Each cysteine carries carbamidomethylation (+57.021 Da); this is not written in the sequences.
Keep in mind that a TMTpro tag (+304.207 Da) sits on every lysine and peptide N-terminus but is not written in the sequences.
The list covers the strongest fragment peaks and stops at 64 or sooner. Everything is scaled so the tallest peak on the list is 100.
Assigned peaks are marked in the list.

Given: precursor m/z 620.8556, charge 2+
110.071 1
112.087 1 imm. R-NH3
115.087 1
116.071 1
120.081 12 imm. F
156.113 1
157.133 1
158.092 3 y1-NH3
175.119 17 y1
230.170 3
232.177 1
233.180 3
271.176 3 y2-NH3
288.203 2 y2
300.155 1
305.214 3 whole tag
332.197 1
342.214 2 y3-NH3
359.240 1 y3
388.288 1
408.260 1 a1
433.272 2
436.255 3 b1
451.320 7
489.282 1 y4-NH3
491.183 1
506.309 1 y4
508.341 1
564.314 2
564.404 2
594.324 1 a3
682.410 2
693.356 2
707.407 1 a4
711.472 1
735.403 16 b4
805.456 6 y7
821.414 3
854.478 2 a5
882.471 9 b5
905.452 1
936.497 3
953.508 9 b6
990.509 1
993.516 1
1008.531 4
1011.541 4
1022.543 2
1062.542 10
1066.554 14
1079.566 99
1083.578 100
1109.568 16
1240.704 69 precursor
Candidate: MGELFALR
Confidence: 0.99
Molecular formula: C50[13C]7H94N12[15N]2O14S | Calculated monoisotopic mass: 1239.6970 Da | Precursor mass error: -0.3 ppm | Matched intensity: 36% | Cleavages seen: 5 of 7 | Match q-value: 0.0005 | Source protein: DUF155 domain-containing protein (Rmnd1, Q1W176) | Protein positions: 354-361 | Neutral mass: 1239.697 Da | Stretches of unproven order: G2-L4

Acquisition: This one is from Rattus norvegicus. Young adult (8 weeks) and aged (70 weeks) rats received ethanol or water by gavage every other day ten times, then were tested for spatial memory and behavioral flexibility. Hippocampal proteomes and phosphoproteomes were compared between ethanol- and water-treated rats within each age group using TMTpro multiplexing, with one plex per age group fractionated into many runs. The sample: material: hippocampus; time: aged (70 weeks old at start); tmt mix: ethanol gavage and water gavage rats; fraction: 14. For digestion, trypsin was used. The measurements were made on Q Exactive HF.